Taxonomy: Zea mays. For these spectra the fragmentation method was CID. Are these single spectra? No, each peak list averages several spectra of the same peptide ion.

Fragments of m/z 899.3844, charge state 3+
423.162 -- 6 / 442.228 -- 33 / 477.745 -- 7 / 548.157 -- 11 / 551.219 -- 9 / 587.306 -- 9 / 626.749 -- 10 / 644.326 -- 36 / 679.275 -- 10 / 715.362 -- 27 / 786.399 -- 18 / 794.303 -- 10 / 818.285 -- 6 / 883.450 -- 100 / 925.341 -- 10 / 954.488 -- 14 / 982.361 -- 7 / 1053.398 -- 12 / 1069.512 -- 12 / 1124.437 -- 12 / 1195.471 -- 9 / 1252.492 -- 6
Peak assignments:
* 587.306 = y7+
* 644.326 = y8+
* 715.362 = y9+
* 786.399 = y10+
* 883.450 = y11+
* 442.228 = y11++
* 954.488 = y12+
* 477.745 = y12++
* 1069.512 = y13+
* 423.162 = b3+
* 551.219 = b5+
* 679.275 = b7+
* 794.303 = b8+
* 925.341 = b9+
* 982.361 = b10+
* 1053.398 = b11+
* 1124.437 = b12+
* 1195.471 = b13+
* 1252.492 = b14+
Best candidate: MYQGAGADMGAAAGMDEDAPAAGGSAAGPK
Confidence: 99%
Elemental formula: C109H170N32O42S3
Calculated monoisotopic mass: 2695.1313 Da
Cleavages seen: 17 of 29
Residues the ladder does not order: M1-Q3, G4-A5, G6-A7, M15-E17, G24-K30